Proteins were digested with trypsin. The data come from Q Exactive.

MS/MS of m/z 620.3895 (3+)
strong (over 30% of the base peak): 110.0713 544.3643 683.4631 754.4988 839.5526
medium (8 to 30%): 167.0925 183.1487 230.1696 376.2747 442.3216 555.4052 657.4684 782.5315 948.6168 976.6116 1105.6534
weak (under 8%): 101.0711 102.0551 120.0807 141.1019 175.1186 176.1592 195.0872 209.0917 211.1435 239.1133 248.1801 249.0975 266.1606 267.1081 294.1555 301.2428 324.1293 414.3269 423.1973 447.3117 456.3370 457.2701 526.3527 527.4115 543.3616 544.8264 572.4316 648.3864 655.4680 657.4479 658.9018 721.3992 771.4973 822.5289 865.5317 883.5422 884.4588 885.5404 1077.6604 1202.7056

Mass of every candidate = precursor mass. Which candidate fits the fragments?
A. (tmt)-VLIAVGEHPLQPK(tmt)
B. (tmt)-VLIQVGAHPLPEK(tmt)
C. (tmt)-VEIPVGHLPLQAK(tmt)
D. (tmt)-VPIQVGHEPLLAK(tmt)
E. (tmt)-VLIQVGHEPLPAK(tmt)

It's E: (tmt)-VLIQVGHEPLPAK(tmt).

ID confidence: 0.99
Assignments:
m/z 110.0713: H immonium
m/z 544.3643: y3
m/z 839.5526: b6
m/z 754.4988: y5
m/z 683.4631: b4
m/z 376.2747: y1
m/z 948.6168: a7
m/z 555.4052: b3
m/z 167.0925: internal GH-CO
m/z 782.5315: b5
m/z 230.1696: tag ion
m/z 976.6116: b7
m/z 1105.6534: b8
m/z 442.3216: b2
m/z 183.1487: internal PL-CO
m/z 195.0872: internal GH
m/z 447.3117: y2
m/z 657.4479: y4
m/z 1202.7056: b9
m/z 267.1081: internal HE
m/z 324.1293: internal GHE
m/z 1077.6604: a8
m/z 211.1435: internal PL
m/z 101.0711: Q immonium
m/z 249.0975: internal HE-H2O
m/z 301.2428: a1
m/z 239.1133: internal HE-CO
m/z 865.5317: y6-H2O
m/z 655.4680: a4
m/z 883.5422: y6
m/z 294.1555: internal VGH
m/z 527.4115: a3
m/z 423.1973: internal VGHE
m/z 822.5289: b6-NH3
m/z 414.3269: a2
m/z 102.0551: E immonium
m/z 526.3527: y3-H2O